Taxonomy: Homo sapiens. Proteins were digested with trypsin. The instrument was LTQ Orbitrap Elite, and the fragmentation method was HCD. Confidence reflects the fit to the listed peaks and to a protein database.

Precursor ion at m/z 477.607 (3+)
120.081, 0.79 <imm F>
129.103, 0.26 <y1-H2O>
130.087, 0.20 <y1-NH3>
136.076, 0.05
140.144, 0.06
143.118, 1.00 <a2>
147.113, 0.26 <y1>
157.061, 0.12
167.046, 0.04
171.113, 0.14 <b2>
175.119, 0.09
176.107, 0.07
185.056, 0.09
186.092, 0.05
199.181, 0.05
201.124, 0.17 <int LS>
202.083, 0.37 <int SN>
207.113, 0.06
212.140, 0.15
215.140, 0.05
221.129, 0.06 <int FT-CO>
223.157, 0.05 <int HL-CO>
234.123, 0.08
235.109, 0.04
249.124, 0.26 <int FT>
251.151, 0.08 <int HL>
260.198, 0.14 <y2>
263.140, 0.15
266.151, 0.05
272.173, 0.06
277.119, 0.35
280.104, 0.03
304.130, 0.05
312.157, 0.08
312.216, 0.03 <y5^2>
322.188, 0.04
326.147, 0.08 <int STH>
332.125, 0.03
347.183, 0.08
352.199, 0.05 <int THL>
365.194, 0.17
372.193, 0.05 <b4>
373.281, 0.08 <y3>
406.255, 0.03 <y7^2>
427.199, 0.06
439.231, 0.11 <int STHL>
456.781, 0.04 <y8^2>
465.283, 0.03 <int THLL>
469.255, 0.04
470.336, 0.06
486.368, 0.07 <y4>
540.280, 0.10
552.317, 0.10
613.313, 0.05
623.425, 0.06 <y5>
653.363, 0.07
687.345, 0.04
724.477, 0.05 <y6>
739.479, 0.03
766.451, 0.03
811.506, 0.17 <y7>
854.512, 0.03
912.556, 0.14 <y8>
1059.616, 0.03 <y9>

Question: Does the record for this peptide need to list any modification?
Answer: No, none to report.

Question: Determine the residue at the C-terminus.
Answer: K, lysine.

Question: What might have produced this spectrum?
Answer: GLSNFTSTHLLLK
How sure: almost certain